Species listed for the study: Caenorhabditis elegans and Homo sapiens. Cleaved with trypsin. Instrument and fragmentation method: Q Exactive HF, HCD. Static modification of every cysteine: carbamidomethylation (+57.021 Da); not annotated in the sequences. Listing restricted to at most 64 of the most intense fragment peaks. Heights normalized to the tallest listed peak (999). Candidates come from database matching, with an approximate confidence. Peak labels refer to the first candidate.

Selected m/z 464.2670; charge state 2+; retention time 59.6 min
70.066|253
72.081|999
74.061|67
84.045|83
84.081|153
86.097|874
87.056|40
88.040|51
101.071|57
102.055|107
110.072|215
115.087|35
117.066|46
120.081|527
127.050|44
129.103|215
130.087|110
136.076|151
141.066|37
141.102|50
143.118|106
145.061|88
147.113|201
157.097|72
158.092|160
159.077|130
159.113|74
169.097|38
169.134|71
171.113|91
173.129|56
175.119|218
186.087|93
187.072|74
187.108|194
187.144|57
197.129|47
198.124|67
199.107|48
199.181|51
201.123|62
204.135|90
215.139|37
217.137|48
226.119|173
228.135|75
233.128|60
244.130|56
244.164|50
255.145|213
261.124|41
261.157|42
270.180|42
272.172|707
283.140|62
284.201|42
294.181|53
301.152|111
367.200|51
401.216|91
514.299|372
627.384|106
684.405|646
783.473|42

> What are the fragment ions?
175.119 (y1); 272.172 (y2); 401.216 (y3); 514.299 (y4); 627.384 (y5); 684.405 (y6); 783.473 (y7); 145.061 (b2); 244.130 (b3); 301.152 (b4); 158.092 (y1-NH3); 255.145 (y2-NH3); 127.050 (b2-H2O); 226.119 (b3-H2O); 283.140 (b4-H2O); 117.066 (a2); 129.103 (int VG-CO); 143.118 (int GI-CO); 157.097 (int VG); 159.113 (int SV-CO); 169.097 (int SV-H2O); 171.113 (int GI); 187.108 (int SV); 270.180 (int VGI); 70.066 (immonium P); 72.081 (immonium V); 84.045 (immonium E-H2O); 86.097 (immonium L/I); 102.055 (immonium E)

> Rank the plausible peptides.
GSVGIIEPR
Estimated confidence: 0.99

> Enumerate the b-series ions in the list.
b2, b3 and b4.

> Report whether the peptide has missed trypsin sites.
Count: 0.

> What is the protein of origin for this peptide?
FAD/NAD(P)-binding domain-containing protein (sqrd-1, O62133, Caenorhabditis elegans), residues 37 to 45.

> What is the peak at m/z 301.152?
The peak at m/z 301.152 is b4: the first 4 residues (GSVG), charge 1+.